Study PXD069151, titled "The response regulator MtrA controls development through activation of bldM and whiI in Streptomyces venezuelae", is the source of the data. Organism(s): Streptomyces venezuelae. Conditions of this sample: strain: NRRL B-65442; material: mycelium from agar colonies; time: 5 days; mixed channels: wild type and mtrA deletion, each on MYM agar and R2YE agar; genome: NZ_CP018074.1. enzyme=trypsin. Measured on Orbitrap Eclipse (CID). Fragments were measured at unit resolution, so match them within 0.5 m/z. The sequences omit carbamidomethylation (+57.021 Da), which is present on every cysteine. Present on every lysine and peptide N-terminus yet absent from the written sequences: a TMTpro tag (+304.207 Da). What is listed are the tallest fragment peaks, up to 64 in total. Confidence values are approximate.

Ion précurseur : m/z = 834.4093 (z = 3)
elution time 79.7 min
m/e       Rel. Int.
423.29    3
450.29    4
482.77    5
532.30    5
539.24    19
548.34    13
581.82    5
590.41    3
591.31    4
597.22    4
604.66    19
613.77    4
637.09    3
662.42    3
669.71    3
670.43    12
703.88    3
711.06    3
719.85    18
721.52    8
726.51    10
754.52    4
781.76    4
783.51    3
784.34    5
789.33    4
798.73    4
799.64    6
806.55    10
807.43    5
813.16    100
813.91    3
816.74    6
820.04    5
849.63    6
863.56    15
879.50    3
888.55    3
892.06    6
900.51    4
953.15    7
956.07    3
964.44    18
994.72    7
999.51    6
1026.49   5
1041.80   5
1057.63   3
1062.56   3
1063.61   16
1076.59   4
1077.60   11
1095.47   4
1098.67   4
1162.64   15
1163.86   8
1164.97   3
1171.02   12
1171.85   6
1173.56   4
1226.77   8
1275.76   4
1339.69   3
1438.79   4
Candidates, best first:
1. DLAESGMTMVVVTHEM[+15.9949]GFAR (near certain, 99%)
PTMs: oxidation on M16; Chemical formula: C100[13C]7H174N26[15N]2O34S3; Monoisotopic mass: 2500.2085 Da; Intensity explained: 51%; Backbone bonds with an ion: 10 of 19; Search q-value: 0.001; Protein's organism: Streptomyces venezuelae
Peaks accounted for: y14(2+) (813.16) | b3 (604.66) | y8 (964.44) | b11(2+) (719.85) | y9 (1063.61) | y7 (863.56) | y10 (1162.64) | b10(2+) (670.43) | y6 (726.51) | b15(2+) (953.15) | y19(2+) (1041.80) | y10(2+) (581.82) | b13(2+) (820.04) | b11 (1438.79) | y4 (450.29) | b10 (1339.69) | b14(2+) (888.55)